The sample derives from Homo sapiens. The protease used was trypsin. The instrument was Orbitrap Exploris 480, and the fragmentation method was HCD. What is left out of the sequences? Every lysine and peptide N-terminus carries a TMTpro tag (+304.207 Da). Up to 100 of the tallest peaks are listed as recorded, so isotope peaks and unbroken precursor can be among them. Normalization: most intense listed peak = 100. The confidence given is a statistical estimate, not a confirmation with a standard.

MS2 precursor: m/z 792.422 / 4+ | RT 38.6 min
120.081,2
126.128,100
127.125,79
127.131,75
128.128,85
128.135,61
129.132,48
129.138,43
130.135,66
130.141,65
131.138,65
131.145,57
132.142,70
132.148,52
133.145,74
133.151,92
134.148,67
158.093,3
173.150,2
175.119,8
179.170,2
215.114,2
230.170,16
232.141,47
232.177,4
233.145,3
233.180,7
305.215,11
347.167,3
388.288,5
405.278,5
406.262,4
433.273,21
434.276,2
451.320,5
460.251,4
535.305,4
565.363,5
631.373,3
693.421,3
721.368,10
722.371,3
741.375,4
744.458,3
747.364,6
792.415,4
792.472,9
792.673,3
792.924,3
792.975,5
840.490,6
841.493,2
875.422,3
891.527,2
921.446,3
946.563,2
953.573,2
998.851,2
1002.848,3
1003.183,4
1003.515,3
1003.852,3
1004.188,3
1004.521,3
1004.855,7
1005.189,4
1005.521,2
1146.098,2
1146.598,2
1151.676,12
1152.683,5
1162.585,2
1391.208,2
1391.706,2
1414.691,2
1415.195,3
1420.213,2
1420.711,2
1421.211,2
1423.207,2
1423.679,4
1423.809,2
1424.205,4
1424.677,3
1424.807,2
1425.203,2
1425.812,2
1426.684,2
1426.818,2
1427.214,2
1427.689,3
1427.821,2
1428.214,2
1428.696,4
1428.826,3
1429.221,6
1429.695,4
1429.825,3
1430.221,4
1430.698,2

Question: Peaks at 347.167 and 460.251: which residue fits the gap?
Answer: Spacing 113.084 -> leucine or isoleucine (L/I), residue mass 113.084.

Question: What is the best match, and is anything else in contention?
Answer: TEADAEKTFEEKQGTEIDGR
How sure: almost certain

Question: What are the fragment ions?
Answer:
y1: 175.119
y2: 232.141
y3: 347.167
y4: 460.251
y7: 747.364
y8: 875.422
b1: 406.262
b2: 535.305
b4: 721.368
b6: 921.446
y1-NH3: 158.093
y2-NH3: 215.114
immonium F: 120.081
intact tag: 305.215
reporter: 126.128
reporter: 127.125
reporter: 127.131
reporter: 128.128
reporter: 128.135
reporter: 129.132
reporter: 129.138
reporter: 130.135
reporter: 130.141
reporter: 131.138
reporter: 131.145
reporter: 132.142
reporter: 132.148
reporter: 133.145
reporter: 133.151
reporter: 134.148
y2 M+1: 233.145
b4 M+1: 722.371

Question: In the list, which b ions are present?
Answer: b1, b2, b4 and b6.